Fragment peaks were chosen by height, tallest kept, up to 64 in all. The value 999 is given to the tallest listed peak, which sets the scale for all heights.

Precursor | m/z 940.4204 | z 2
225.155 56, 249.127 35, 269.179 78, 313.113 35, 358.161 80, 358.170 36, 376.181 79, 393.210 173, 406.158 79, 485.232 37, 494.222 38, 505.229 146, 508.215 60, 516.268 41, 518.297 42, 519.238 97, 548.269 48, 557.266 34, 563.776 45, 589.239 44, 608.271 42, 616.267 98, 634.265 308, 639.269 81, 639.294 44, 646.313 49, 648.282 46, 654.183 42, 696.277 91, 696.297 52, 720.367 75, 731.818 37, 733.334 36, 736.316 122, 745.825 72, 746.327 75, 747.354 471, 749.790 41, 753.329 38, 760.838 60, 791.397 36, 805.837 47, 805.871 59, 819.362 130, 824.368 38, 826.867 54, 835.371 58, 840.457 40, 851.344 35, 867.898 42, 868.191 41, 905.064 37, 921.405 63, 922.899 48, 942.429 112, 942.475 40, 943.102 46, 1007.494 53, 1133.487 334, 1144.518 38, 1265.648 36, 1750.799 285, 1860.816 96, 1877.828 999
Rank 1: EVFEELPDGQQNMESK, probability 99%
Chemical formula: C79H122N20O31S
Calculated mass: 1878.8306 Da
Mass error: -2.3 ppm
Share of listed intensity explained: 36%
Bond coverage: 9 of 15
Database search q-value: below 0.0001
Protein's organism: Saccharomyces cerevisiae
Ions assigned:
b3-H2O 358.170
b3 376.181
internal FEE 406.158
y4 494.222
b4 505.229
y5 608.271
b5-H2O 616.267
b5 634.265
y6 736.316
b6 747.354
y8 921.405
y10 1133.487
b10 1144.518
y15 1750.799

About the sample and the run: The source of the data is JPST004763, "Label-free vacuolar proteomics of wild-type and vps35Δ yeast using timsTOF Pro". Sample species: Saccharomyces cerevisiae. Sample details: strain: BY4741; material: isolated vacuoles; genotype: vps35 deletion; time: stationary phase. Protease: trypsin. The data come from timsTOF Pro.